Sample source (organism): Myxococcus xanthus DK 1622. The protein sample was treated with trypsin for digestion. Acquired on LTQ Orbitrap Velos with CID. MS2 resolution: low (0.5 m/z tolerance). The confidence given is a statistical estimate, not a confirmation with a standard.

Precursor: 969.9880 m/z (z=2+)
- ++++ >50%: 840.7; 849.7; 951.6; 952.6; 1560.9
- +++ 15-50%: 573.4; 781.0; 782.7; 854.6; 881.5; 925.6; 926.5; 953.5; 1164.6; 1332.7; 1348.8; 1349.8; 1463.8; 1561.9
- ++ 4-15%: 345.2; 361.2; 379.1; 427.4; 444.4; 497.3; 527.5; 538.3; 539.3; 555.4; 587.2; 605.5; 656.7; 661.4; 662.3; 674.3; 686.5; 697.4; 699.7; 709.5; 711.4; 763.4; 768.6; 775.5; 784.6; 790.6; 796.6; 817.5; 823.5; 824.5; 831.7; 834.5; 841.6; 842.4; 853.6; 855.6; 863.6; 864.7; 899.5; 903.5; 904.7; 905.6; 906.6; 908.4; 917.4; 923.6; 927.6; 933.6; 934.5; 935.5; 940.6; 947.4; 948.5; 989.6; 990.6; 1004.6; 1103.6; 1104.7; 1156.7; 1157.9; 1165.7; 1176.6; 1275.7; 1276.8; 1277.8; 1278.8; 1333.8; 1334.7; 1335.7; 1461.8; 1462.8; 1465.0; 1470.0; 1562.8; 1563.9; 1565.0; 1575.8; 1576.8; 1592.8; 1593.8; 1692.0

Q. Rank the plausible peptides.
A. IKHPDAIC[Carbamidomethyl]TLEGAGATER
ID confidence: 99%

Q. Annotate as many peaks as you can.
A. [(1560.9, "y(15)"), (840.7, "y(16)-H2O++"), (849.7, "y(16)++"), (1561.9, "y(15) isotope"), (1463.8, "y(14) or b(14)"), (573.4, "b(5)-H2O"), (1164.6, "y(11)"), (1348.8, "y(13)"), (1349.8, "y(13) isotope"), (781.0, "y(15)++"), (1278.8, "b(11)"), (1277.8, "y(12)"), (1165.7, "y(11) isotope"), (661.4, "y(7)"), (903.5, "y(9)"), (1004.6, "y(10)"), (775.5, "b(7)"), (790.6, "y(8)"), (1335.7, "b(12)"), (904.7, "y(9) isotope")]

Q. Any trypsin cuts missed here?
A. Total missed: 1 (after K2).

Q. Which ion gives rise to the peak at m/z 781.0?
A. The ion at m/z 781.0 is y(15)++, corresponding to the last 15 residues (PDAICTLEGAGATER), charge 2+.

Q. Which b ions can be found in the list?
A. b7, b11 and b12.